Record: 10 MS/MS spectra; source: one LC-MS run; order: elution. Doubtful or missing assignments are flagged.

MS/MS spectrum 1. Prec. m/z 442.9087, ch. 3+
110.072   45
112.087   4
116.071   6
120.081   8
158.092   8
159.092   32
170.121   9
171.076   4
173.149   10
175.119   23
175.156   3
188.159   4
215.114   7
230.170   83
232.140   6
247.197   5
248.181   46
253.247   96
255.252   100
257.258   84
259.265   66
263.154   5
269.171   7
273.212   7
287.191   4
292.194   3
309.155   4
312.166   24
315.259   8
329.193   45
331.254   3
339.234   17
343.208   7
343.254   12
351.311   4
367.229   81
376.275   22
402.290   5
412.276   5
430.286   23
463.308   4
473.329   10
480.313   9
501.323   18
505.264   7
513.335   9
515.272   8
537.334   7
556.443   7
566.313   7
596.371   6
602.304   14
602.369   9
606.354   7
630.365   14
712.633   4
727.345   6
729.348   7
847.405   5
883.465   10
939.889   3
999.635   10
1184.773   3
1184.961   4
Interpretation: [TMT6plex]-HIGSTSWPGR
Posterior probability: 99%
Alternatives: nothing close
Matched intensity: 38% | Backbone bonds with an ion: 8 of 9 | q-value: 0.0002 | Protein match: Uncharacterized protein (KIW84_032929, A0A9D4XYV0) | Order not fixed by the main ion series: S4-T5
Peak annotations: 175.119: y1; 232.140: y2; 329.193: y3; 515.272: y4; 602.304: y5; 847.405: y8; 367.229: b1; 480.313: b2; 537.334: b3; 269.171: b3++; 158.092: y1-NH3; 215.114: y2-NH3; 312.166: y3-NH3; 606.354: b4-H2O; 339.234: a1; 110.072: imm H; 112.087: imm R-NH3; 159.092: imm W; 230.170: intact tag

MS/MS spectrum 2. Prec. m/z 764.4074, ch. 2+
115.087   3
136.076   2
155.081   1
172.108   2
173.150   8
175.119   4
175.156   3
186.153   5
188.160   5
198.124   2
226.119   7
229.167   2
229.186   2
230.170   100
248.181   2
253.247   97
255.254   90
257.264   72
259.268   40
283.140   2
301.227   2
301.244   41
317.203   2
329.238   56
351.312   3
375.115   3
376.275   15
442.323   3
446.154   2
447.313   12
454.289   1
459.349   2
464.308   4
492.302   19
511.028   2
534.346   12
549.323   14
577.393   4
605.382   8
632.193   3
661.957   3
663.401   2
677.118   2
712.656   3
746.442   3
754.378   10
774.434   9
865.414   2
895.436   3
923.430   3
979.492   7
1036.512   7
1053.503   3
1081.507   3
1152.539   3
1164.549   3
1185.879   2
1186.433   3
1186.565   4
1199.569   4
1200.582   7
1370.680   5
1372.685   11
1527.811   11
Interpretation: [+229.1629]-VYGPQC[+45.9877]ASAK[+229.1629]
Posterior probability: 90%
Alternatives: nothing close
Protein match: glutathione transferase (KIW84_020470, A0A9D4Y5S3)
Peak annotations: 376.275: y1; 447.313: y2; 534.346: y3; 605.382: y4; 754.378: y5; 979.492: y7; 1036.512: y8; 1199.569: y9; 329.238: b1; 492.302: b2; 549.323: b3; 774.434: b5; 923.430: b6; 1081.507: b8; 1152.539: b9; 865.414: y6-NH3; 301.244: a1; 464.308: a2; 746.442: a5; 895.436: a6; 1053.503: a8; 1527.811: prec; 283.140: int(GPQ); 375.115: int(PQC[+45.9877]); 446.154: int(PQC[+45.9877]A); 136.076: imm Y; 230.170: intact tag

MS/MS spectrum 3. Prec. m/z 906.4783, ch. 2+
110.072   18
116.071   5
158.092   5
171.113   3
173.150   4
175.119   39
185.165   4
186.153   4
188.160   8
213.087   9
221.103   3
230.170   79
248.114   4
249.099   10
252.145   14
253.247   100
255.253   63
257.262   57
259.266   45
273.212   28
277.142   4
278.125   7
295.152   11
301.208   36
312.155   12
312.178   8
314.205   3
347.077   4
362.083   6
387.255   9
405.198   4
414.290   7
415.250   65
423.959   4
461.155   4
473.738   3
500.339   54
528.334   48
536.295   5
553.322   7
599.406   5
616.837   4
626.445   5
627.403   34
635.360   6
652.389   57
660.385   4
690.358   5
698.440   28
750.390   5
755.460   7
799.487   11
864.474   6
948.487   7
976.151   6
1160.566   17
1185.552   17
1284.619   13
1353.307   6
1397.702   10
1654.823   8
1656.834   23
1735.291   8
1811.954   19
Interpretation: [+229.1629]-ANLVATC[+45.9877]PDVLQHR
Posterior probability: 90%
Alternatives: nothing close
Protein match: Thaumatin-like protein (KIW84_075949, A0A9D4VWB7)
Peak annotations: 175.119: y1; 312.178: y2; 553.322: y4; 652.389: y5; 864.474: y7; 1185.552: y10; 1284.619: y11; 1397.702: y12; 301.208: b1; 415.250: b2; 528.334: b3; 627.403: b4; 698.440: b5; 799.487: b6; 948.487: b7; 1160.566: b9; 158.092: y1-NH3; 295.152: y2-NH3; 536.295: y4-NH3; 635.360: y5-NH3; 750.390: y6-NH3; 273.212: a1; 387.255: a2; 500.339: a3; 599.406: a4; 1811.954: prec; 171.113: int(VA); 213.087: int(PD); 312.155: int(PDV); 362.083: int(C[+45.9877]PD); 461.155: int(C[+45.9877]PDV); 690.358: int(PDVLQH); 110.072: imm H; 230.170: intact tag

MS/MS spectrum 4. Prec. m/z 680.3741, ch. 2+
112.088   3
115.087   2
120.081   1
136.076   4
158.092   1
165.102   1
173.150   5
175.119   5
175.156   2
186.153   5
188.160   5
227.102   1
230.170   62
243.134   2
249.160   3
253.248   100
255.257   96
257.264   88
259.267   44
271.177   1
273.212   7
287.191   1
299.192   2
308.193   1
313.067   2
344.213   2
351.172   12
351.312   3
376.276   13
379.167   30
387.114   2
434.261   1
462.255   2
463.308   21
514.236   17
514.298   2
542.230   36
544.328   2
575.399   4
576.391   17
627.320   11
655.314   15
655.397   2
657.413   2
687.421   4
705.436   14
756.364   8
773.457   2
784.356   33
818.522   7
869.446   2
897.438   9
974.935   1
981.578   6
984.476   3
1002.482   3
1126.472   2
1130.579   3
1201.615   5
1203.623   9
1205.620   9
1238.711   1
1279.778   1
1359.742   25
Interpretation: [+229.1629]-C[+45.9877]YIELSK[+229.1629]
Posterior probability: 85%
Alternatives: another sequence or form, 15%
Peak annotations: 376.276: y1; 463.308: y2; 576.391: y3; 705.436: y4; 818.522: y5; 981.578: y6; 379.167: b1; 542.230: b2; 655.314: b3; 784.356: b4; 897.438: b5; 984.476: b6; 687.421: y4-H2O; 344.213: y4-H2O++; 351.172: a1; 514.236: a2; 627.320: a3; 756.364: a4; 869.446: a5; 1359.742: prec; 136.076: imm Y; 230.170: intact tag

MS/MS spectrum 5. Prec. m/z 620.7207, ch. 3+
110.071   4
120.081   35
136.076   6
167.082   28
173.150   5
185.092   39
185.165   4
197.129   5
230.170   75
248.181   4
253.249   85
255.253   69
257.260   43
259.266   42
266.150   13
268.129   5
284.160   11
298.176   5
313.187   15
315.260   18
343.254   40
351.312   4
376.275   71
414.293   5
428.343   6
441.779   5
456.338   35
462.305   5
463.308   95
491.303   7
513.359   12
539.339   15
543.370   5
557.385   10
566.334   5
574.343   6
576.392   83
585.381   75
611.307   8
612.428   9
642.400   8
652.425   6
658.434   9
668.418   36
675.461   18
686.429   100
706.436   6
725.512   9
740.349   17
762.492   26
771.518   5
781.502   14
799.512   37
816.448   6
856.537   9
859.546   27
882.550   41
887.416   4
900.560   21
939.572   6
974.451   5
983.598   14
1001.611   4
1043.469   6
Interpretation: [TMT6plex]-LIETLTTPSVLSK[TMT6plex]
Posterior probability: 99%
Alternatives: nothing close
Matched intensity: 66% | Backbone bonds with an ion: 12 of 12 | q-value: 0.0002 | Protein match: WPP domain-containing protein (KIW84_051413, A0A9D4WM09) | Order not fixed by the main ion series: none
Peak annotations: 376.275: y1; 463.308: y2; 576.392: y3; 675.461: y4; 762.492: y5; 859.546: y6; 343.254: b1; 456.338: b2; 585.381: b3; 686.429: b4; 799.512: b5; 900.560: b6; 1001.611: b7; 658.434: y4-NH3; 668.418: b4-H2O; 781.502: b5-H2O; 882.550: b6-H2O; 983.598: b7-H2O; 315.260: a1; 428.343: a2; 557.385: a3; 771.518: a5; 167.082: int(PS-H2O); 185.092: int(PS); 266.150: int(PSV-H2O); 284.160: int(PSV); 230.170: intact tag

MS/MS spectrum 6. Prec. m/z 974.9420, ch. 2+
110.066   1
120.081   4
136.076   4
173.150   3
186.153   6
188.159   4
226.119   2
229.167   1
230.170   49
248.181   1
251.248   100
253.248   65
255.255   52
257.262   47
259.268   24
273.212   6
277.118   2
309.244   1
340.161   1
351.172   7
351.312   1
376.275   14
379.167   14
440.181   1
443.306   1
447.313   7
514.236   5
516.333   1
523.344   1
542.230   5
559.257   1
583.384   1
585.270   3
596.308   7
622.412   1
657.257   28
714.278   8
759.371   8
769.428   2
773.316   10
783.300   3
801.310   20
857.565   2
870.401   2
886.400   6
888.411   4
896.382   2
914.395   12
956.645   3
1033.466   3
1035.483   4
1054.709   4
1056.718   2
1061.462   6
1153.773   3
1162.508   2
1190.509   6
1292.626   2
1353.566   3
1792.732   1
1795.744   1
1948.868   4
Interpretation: [+229.1629]-C[+45.9877]YDGSLFEYC[+45.9877]AK[+229.1629]
Posterior probability: 90%
Alternatives: nothing close
Protein match: Peroxygenase (KIW84_063752, A0A9D4W9R0)
Peak annotations: 376.275: y1; 447.313: y2; 596.308: y3; 759.371: y4; 888.411: y5; 1035.483: y6; 1292.626: y9; 379.167: b1; 542.230: b2; 657.257: b3; 714.278: b4; 801.310: b5; 914.395: b6; 1061.462: b7; 1190.509: b8; 1353.566: b9; 870.401: y5-H2O; 783.300: b5-H2O; 896.382: b6-H2O; 351.172: a1; 514.236: a2; 773.316: a5; 886.400: a6; 1033.466: a7; 1162.508: a8; 1948.868: prec; 440.181: int(FEY); 120.081: imm F; 136.076: imm Y; 230.170: intact tag

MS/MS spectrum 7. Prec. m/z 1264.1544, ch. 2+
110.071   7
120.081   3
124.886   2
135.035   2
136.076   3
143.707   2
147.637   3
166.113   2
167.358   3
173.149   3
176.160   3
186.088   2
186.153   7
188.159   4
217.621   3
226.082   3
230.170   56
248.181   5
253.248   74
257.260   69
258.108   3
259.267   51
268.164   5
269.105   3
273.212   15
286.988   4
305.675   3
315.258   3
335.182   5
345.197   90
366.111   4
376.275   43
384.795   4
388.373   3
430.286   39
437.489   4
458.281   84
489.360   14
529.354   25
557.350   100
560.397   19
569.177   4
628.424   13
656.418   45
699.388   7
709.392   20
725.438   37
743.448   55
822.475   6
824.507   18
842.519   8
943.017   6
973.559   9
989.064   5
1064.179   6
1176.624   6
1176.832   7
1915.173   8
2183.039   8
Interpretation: [+229.1629]-DLVVSVMSAMGEEQIC[+45.9877]ALK[+229.1629]
Posterior probability: 90%
Alternatives: nothing close
Protein match: Eukaryotic translation initiation factor 5A (KIW84_041609, A0A9D4XAK2)
Peak annotations: 376.275: y1; 489.360: y2; 560.397: y3; 709.392: y4; 822.475: y5; 345.197: b1; 458.281: b2; 557.350: b3; 656.418: b4; 743.448: b5; 842.519: b6; 973.559: b7; 725.438: b5-H2O; 824.507: b6-H2O; 430.286: a2; 529.354: a3; 628.424: a4; 258.108: int(EQ); 230.170: intact tag

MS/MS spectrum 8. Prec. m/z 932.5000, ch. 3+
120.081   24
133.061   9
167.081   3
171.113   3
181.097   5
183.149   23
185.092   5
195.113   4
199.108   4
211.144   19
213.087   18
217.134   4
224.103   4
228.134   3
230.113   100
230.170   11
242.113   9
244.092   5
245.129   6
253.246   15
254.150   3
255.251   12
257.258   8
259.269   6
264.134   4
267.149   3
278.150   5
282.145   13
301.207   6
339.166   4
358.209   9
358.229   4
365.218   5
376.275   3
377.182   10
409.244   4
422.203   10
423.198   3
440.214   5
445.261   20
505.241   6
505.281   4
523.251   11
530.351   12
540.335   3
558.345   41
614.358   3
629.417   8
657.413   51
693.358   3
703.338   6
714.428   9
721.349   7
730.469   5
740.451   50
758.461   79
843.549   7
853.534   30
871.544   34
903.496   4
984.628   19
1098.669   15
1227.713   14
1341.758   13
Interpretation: [TMT6plex]-AGSLVTILNENPPSPGSPTPIFFPN
Posterior probability: 99%
Alternatives: nothing close
Matched intensity: 87% | Backbone bonds with an ion: 14 of 24 | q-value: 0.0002 | Protein match: leucine--tRNA ligase (KIW84_054755, A0A9D5AIW8) | Order not fixed by the main ion series: P12-F22
Peak annotations: 133.061: y1; 230.113: y2; 377.182: y3; 301.207: b1; 358.229: b2; 445.261: b3; 558.345: b4; 657.413: b5; 758.461: b6; 871.544: b7; 984.628: b8; 1098.669: b9; 1227.713: b10; 1341.758: b11; 213.087: y2-NH3; 540.335: b4-H2O; 740.451: b6-H2O; 853.534: b7-H2O; 530.351: a4; 629.417: a5; 730.469: a6; 843.549: a7; 167.081: int(PS-H2O); 171.113: int(PT-CO); 181.097: int(PT-H2O); 183.149: int(PI-CO); 185.092: int(PS); 195.113: int(PP); 199.108: int(PT); 211.144: int(PI); 217.134: int(FP-CO); 224.103: int(SPG-H2O); 228.134: int(LN); 242.113: int(SPG); 244.092: int(NE); 245.129: int(FP); 264.134: int(PPS-H2O); 282.145: int(PPS); 339.166: int(PSPG); 358.209: int(PIF); 409.244: int(PTPI); 440.214: int(PGSPT); 505.281: int(PIFF); 523.251: int(PPSPGS); 120.081: imm F; 230.170: intact tag

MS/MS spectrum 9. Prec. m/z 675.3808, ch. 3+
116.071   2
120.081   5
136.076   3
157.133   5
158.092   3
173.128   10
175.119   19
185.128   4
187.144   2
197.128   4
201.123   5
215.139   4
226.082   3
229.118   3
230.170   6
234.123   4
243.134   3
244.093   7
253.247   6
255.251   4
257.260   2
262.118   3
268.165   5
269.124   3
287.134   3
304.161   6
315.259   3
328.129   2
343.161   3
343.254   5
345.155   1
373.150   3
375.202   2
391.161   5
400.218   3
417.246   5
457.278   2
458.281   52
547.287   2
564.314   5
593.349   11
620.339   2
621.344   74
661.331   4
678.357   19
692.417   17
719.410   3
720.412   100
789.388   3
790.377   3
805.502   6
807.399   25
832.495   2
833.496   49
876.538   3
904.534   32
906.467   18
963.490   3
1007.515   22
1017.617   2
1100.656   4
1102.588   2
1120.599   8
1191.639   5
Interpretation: [TMT6plex]-LDYVLALTVENFLER
Posterior probability: 99%
Alternatives: nothing close
Matched intensity: 94% | Backbone bonds with an ion: 14 of 14 | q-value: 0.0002 | Order not fixed by the main ion series: none
Peak annotations: 175.119: y1; 304.161: y2; 417.246: y3; 564.314: y4; 678.357: y5; 807.399: y6; 906.467: y7; 1007.515: y8; 1120.599: y9; 1191.639: y10; 343.254: b1; 458.281: b2; 621.344: b3; 720.412: b4; 833.496: b5; 904.534: b6; 1017.617: b7; 158.092: y1-NH3; 287.134: y2-NH3; 400.218: y3-NH3; 547.287: y4-NH3; 661.331: y5-NH3; 789.388: y6-H2O; 790.377: y6-NH3; 1102.588: y9-H2O; 1100.656: b8-H2O; 315.259: a1; 593.349: a3; 692.417: a4; 805.502: a5; 876.538: a6; 157.133: int(LA-CO); 173.128: int(TV-CO); 185.128: int(LA); 187.144: int(LT-CO); 197.128: int(LT-H2O); 201.123: int(TV); 215.139: int(LT); 226.082: int(EN-H2O); 229.118: int(VE); 234.123: int(NF-CO); 243.134: int(LE); 244.093: int(EN); 262.118: int(NF); 343.161: int(VEN); 373.150: int(ENF-H2O); 375.202: int(NFL); 391.161: int(ENF); 120.081: imm F; 136.076: imm Y; 230.170: intact tag

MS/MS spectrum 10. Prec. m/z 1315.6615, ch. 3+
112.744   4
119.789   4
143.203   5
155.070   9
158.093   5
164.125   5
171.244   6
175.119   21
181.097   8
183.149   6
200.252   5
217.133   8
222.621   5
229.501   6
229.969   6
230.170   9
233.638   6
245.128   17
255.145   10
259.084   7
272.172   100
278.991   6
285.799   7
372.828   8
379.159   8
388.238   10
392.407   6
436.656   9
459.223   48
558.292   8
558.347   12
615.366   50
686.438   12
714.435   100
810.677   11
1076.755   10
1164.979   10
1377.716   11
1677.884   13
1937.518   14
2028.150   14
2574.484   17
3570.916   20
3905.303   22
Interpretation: [TMT6plex]-SAVAGVPFVDVVTTMLDPTIPLTTSEWEEWGDPR
Posterior probability: 60%
Alternatives: another sequence or form, 40%
Peak annotations: 175.119: y1; 272.172: y2; 388.238: b2; 558.347: b4; 615.366: b5; 714.435: b6; 158.093: y1-NH3; 255.145: y2-NH3; 686.438: a6; 217.133: int(PF-CO); 245.128: int(PF); 459.223: int(PFVD); 558.292: int(PFVDV); 230.170: intact tag

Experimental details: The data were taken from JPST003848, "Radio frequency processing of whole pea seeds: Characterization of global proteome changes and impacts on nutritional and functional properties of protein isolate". This sample is of Lathyrus oleraceus subsp. oleraceus origin. Conditions of this sample: material: seed protein isolate. Protease: trypsin. Instrument for these spectra: Q Exactive.